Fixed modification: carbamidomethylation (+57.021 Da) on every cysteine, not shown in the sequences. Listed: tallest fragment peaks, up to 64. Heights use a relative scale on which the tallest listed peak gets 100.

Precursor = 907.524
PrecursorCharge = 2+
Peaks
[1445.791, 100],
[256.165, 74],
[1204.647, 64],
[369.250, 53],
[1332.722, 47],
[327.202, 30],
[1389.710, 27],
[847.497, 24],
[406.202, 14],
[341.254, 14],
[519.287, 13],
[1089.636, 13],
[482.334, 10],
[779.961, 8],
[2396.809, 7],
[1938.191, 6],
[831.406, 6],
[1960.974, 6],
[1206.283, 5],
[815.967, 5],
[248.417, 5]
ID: ALAILQDEISKILGSSR (confidence 0.99)
Modified residues: none
Elemental formula: C79H140N22O26
Theoretical neutral mass: 1813.0309 Da
Matched intensity: 80%
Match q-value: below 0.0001
From protein: Putative phosphate transport regulator (NVIE_0472, A0A060HGD1)
Protein positions: 14-30
Residues the ladder does not order: A1-A3, E8-I9, S10-I12, G14-R17
Fragment annotation: b3+ 256.165; a4+ 341.254; b4+ 369.250; y4+ 406.202; b5+ 482.334; y5+ 519.287; y8+ 847.497; y10+ 1089.636; y11+ 1204.647; y12+ 1332.722; y13+ 1445.791

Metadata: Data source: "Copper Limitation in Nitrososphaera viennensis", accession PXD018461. The sample was prepared from Nitrososphaera viennensis EN76. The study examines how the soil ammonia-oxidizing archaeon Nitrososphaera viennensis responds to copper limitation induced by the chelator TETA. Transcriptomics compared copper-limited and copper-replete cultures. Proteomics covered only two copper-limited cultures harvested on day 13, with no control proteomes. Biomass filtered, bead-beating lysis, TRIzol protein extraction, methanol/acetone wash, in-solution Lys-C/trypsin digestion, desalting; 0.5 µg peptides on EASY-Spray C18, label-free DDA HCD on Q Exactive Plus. Proteins were digested with trypsin. MS used: Q Exactive Plus. Multiply charged fragments may be listed at their singly charged m/z, since the data were charge-deconvoluted.